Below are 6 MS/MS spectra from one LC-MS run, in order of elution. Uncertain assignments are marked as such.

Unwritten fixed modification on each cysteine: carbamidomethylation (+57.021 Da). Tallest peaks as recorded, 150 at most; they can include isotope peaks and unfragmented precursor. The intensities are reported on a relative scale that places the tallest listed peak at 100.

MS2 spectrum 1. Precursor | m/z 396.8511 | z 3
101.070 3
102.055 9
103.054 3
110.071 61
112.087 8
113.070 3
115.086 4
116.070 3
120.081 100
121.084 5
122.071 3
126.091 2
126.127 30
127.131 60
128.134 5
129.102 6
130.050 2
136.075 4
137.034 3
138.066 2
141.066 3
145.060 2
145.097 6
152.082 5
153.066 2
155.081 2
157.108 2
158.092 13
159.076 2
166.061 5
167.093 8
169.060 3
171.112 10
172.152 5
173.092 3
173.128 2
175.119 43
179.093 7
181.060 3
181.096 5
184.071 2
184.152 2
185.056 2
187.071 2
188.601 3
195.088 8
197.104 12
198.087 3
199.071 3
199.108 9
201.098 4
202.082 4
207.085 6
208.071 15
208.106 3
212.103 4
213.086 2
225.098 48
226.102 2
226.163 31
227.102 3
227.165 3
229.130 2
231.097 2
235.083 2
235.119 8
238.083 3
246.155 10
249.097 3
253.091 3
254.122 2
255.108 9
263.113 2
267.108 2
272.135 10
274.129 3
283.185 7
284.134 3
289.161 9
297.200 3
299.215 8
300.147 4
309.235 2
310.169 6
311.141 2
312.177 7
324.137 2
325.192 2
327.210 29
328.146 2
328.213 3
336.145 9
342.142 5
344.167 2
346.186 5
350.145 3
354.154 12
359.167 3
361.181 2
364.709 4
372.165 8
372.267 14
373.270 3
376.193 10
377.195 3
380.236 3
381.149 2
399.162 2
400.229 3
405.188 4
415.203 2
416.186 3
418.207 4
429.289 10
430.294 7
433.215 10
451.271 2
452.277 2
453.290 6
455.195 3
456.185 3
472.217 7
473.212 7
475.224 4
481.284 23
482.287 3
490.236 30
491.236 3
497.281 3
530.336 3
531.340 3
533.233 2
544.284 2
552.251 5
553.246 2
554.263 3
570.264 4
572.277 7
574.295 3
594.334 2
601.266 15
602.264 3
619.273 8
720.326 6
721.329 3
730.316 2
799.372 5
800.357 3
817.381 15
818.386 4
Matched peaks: y1 175.119; y2 289.161; y3 376.193; y3^2+ 188.601; y4 433.215; y5 490.236; y6 619.273; y7 720.326; y8 817.381; b3 372.165; b5 570.264; y1-H2O 157.108; y1-NH3 158.092; y2-NH3 272.135; y3-NH3 359.167; y4-H2O 415.203; y4-NH3 416.186; y4-H2O^2+ 208.106; y5-NH3 473.212; y6-H2O 601.266; y8-H2O 799.372; y8-NH3 800.357; b3-H2O 354.154; b5-H2O 552.251; a3 344.167; int(GS) 145.060; int(EG-CO) 159.076; int(EG-H2O) 169.060; int(PT-CO) 171.112; int(PT-H2O) 181.096; int(SN-H2O) 184.071; int(EG) 187.071; int(SH-CO) 197.104; int(PT) 199.108; int(SN) 202.082; int(SH-H2O) 207.085; int(TE-H2O) 213.086; int(SH) 225.098; int(TE) 231.097; int(HP) 235.119; immonium E 102.055; immonium H 110.071; immonium R-NH3 112.087; immonium F 120.081; immonium F M+1 121.084; int(SH) M+1 226.102; y3 M+1 377.195; y5 M+1 491.236; y6-H2O M+1 602.264; y7 M+1 721.329; y8 M+1 818.386
Ranked matches:
1) FSHPTEGGSNR (prob. 0.99)
Intensity explained: 50%; Cleavages seen: 8 of 10; Species: Actinosynnema pretiosum

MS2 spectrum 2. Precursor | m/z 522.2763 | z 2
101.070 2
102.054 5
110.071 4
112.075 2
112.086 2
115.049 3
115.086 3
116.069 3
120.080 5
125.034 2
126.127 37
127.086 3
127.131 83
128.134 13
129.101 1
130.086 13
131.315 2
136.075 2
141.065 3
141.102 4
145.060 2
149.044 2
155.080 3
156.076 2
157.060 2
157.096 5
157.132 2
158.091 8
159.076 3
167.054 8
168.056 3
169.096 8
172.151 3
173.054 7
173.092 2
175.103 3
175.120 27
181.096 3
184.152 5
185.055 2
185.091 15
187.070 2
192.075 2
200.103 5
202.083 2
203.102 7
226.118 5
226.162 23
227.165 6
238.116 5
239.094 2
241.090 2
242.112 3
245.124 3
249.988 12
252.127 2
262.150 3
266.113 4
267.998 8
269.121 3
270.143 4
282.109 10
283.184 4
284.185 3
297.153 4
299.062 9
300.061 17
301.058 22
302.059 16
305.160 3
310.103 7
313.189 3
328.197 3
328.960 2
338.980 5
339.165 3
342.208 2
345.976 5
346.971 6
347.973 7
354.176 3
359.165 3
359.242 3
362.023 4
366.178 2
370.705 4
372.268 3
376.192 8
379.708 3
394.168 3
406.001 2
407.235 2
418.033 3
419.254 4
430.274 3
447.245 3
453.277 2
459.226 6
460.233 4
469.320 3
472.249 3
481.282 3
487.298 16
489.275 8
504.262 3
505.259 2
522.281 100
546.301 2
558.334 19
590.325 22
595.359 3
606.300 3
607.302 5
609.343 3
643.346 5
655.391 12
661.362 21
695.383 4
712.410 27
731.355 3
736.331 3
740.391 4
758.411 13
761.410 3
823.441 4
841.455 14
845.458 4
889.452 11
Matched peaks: y1 175.120; y3 359.242; y4 430.274; y5 487.298; y6 558.334; y7 655.391; y7^2+ 328.197; y8 712.410; y9 841.455; b2 203.102; y1-NH3 158.091; y3-NH3 342.208; y8-NH3 695.383; y9-H2O 823.441; b2-H2O 185.091; parent^2+ 522.281; int(AGA) 200.103; int(GPA) 226.118; int(PAGA) 297.153; int(GAAL) 313.189; immonium E 102.054; immonium R-NH3 112.086
Ranked matches:
1) TTEGPAGAALR (prob. 0.99)
Intensity explained: 31%; Cleavages seen: 8 of 10; Species: Actinosynnema pretiosum

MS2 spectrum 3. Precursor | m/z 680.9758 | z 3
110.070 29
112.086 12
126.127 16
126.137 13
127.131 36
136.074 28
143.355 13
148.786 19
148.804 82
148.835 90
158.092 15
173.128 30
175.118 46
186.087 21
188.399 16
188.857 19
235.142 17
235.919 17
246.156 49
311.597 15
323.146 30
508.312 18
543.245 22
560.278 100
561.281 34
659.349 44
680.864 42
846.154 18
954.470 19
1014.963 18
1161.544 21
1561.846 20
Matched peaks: no assignments
Ranked matches: none found

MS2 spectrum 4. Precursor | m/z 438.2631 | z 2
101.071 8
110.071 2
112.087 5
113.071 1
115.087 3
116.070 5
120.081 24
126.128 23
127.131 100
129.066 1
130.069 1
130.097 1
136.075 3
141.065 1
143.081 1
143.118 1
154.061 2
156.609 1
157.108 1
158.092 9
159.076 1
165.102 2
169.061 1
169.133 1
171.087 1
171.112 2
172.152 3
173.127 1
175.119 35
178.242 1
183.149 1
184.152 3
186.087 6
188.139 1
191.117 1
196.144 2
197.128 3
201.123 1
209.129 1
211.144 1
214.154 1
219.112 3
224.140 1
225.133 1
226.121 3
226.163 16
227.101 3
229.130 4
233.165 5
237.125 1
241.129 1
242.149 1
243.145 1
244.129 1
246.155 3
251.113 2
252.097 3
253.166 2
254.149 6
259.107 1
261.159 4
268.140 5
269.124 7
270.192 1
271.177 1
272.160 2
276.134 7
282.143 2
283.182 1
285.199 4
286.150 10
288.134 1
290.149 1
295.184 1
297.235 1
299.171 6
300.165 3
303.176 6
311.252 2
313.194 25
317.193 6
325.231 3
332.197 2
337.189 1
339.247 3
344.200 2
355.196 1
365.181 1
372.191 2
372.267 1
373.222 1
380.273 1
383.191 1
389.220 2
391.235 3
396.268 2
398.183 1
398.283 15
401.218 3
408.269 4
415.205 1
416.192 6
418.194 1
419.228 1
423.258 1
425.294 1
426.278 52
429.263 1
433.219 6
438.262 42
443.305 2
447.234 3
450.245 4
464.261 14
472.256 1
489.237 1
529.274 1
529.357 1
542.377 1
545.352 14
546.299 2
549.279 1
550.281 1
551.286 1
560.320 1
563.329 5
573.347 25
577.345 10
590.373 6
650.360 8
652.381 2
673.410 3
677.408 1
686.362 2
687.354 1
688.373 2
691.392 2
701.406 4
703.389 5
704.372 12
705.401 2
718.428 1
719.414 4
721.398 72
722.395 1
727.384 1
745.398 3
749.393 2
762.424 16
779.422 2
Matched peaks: no assignments
Ranked matches: no peptide assigned
Some peaks fit a peptide that may have been co-isolated: IGQLFAAR (2+), giving b2 171.112; y1 175.119; y2 246.155; b3 299.171; y3 317.193; y4 464.261; y5 577.345; y6 705.401; y7 762.424

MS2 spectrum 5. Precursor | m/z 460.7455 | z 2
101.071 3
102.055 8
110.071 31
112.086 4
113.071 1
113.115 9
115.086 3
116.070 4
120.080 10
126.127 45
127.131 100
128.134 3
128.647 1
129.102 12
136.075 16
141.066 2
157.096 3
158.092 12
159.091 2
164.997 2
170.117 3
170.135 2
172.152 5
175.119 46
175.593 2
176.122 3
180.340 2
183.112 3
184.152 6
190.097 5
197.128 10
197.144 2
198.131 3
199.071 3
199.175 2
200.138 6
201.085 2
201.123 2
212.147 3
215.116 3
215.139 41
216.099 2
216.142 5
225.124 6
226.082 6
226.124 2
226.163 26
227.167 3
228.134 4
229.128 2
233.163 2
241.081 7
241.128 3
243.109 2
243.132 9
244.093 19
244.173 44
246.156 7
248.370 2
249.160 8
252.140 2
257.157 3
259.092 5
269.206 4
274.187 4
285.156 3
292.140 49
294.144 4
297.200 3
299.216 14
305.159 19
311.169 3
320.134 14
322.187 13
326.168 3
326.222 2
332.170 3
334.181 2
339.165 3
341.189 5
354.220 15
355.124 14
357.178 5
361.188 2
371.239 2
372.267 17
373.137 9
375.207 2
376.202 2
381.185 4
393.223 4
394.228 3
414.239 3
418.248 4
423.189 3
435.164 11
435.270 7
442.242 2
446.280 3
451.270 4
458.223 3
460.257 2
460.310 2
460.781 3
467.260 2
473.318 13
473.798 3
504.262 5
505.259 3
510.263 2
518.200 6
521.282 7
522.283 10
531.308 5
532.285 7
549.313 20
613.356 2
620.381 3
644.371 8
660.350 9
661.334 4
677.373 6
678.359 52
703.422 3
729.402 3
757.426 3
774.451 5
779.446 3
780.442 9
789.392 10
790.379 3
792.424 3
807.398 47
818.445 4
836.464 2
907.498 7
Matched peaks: y1 175.119; y2 322.187; y3 435.270; y4 549.313; y5 678.359; y6 807.398; b2 243.132; y1-NH3 158.092; y2-NH3 305.159; y3-NH3 418.248; y4-NH3 532.285; y5-H2O 660.350; y5-NH3 661.334; y6-H2O 789.392; y6-NH3 790.379; b2-H2O 225.124; a2 215.139; int(ENI-H2O) 339.165; int(EEN-H2O) 355.124; int(ENI) 357.178; int(EEN) 373.137; immonium E 102.055; immonium R-NH3 112.086; immonium F 120.080; y1 M+1 176.122; a2 M+1 216.142
Ranked matches:
1) IEENIFR (prob. 0.95)
Intensity explained: 32%; Cleavages seen: 6 of 6; Species: Actinosynnema pretiosum

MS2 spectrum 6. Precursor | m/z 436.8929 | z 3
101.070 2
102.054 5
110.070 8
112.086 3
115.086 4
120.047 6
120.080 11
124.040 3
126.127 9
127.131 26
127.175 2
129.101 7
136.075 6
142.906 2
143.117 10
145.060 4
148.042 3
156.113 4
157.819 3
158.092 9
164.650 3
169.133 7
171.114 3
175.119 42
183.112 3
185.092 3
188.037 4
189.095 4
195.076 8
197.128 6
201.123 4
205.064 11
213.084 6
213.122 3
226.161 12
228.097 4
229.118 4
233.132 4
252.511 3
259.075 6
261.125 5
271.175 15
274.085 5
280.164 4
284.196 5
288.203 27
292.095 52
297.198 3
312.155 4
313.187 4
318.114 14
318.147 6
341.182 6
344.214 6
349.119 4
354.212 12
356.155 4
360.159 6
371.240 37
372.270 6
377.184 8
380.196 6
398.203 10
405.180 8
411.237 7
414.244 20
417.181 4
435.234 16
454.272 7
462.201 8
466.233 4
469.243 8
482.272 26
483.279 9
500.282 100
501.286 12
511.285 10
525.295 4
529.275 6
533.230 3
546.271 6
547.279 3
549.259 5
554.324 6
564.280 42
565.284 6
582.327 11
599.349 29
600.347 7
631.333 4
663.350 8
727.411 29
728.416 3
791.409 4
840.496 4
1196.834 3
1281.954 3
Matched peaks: y1 175.119; y2 288.203; y3 435.234; y4 564.280; y5 663.350; y7 791.409; b2 145.060; b3 292.095; b4 405.180; y1-NH3 158.092; y2-NH3 271.175; y3-CH4SO 371.240; y4-H2O 546.271; y5-CH4SO 599.349; y7-CH4SO 727.411; y8-CH4SO 840.496; y9-H2O^2+ 500.282; b3-CH4SO 228.097; b3-H2O 274.085; b4-CH4SO 341.182; b6-CH4SO 511.285; b7-CH4SO 582.327; a4 377.184; int(LLG) 284.196; int(GM(ox)L) 318.147; immonium E 102.054; immonium R-NH3 112.086; y4-H2O M+1 547.279; y4 M+1 565.284; y5-CH4SO M+1 600.347; y7-CH4SO M+1 728.416
Ranked matches:
1) SGM(ox)LLGAVEM(ox)LR (prob. 0.99)
Intensity explained: 55%; Cleavages seen: 9 of 11; Species: Actinosynnema pretiosum

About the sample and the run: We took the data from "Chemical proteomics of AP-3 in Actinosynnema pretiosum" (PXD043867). The analysed material came from Actinosynnema pretiosum. Recorded for this sample: strain: ATCC 31280; material: mycelium cell lysate; genotype: wild type; extract: photoaffinity probe pull-down, streptavidin enrichment; tmt mix: dead-YNE control probe (126) and QG-YNE AP-3 probe (127). The sample was digested using trypsin. Spectra were acquired by HCD fragmentation; the instrument was Orbitrap Fusion Lumos.